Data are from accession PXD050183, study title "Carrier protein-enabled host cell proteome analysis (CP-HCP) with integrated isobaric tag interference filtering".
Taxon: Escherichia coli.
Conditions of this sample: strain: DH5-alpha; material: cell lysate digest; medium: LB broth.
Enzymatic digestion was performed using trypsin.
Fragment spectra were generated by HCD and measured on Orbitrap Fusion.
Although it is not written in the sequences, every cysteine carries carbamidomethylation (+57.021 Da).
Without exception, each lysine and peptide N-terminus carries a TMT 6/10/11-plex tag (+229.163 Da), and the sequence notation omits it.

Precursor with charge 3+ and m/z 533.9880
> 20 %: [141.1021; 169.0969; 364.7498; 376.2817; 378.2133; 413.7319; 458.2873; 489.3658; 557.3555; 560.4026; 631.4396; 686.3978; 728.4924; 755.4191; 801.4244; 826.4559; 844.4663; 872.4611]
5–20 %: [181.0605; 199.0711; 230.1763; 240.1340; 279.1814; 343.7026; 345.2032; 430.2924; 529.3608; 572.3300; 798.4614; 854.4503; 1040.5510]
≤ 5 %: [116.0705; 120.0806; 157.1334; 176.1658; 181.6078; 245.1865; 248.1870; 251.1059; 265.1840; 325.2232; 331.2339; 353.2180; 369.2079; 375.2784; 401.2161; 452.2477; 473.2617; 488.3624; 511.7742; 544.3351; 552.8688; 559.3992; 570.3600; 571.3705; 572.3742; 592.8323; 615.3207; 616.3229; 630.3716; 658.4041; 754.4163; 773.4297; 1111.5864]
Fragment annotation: 376.28: y1, 489.37: y2, 245.19: y2 2+, 560.40: y3, 631.44: y4, 728.49: y5, 364.75: y5 2+, 345.20: b1, 458.29: b2, 557.36: b3, 686.40: b4, 801.42: b5, 872.46: b6, 1040.55: b8, 1111.59: b9, 854.45: b6-H2O, 430.29: a2, 529.36: a3, 658.40: a4, 773.43: a5, 844.47: a6, 141.10: internal AP-CO, 169.10: internal AP, 240.13: internal APA
Top hit: DLVES[+27.9949]APAALK
How sure: fairly high
PTMs: formylation on S5
Calculated mass: 1598.9285 Da
Precursor error: +8.5 ppm
Matched intensity: 72%
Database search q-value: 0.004
Observed mass: 1598.942 Da